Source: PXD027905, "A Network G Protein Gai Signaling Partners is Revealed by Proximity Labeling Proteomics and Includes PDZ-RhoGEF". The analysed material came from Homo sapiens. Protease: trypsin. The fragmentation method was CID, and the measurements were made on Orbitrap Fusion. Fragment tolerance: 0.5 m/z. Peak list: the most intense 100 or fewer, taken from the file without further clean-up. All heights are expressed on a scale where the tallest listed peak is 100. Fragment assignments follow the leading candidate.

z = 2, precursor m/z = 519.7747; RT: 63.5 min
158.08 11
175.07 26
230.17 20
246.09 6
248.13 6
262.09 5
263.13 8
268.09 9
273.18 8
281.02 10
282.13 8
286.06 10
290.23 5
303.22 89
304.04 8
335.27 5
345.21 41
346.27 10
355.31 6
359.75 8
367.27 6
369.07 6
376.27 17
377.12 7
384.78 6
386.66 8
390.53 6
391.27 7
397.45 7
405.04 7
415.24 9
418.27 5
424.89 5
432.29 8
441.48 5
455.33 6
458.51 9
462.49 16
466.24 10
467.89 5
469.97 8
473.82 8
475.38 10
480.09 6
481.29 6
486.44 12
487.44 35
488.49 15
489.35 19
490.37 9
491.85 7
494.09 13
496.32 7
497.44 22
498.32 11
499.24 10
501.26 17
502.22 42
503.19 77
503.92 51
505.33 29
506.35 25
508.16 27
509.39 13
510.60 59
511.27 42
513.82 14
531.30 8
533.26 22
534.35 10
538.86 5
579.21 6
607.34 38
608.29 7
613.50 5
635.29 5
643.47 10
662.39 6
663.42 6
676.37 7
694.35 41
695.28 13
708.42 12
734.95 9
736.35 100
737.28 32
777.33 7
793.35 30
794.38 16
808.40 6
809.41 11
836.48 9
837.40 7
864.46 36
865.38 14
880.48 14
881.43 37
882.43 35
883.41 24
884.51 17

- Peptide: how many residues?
  7 residues long.

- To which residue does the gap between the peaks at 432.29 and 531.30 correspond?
  Difference 99.01, in line with valine (V) (residue mass 99.07).

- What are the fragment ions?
  175.07,y1
246.09,y2
303.22,y3
432.29,y4
531.30,y5
694.35,y6
345.21,b1
508.16,b2
607.34,b3
736.35,b4
793.35,b5
864.46,b6
158.08,y1-NH3
676.37,y6-H2O
708.42,a4
510.60,precursor-H2O++
608.29,b3 isotope
695.28,y6 isotope
737.28,b4 isotope
794.38,b5 isotope
865.38,b6 isotope

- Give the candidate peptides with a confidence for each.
  (+229.16)-DYVEGAR 99%

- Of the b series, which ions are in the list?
  b1, b2, b3, b4, b5 and b6.

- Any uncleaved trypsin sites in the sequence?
  Count: 0.

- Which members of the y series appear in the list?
  y1, y2, y3, y4, y5 and y6.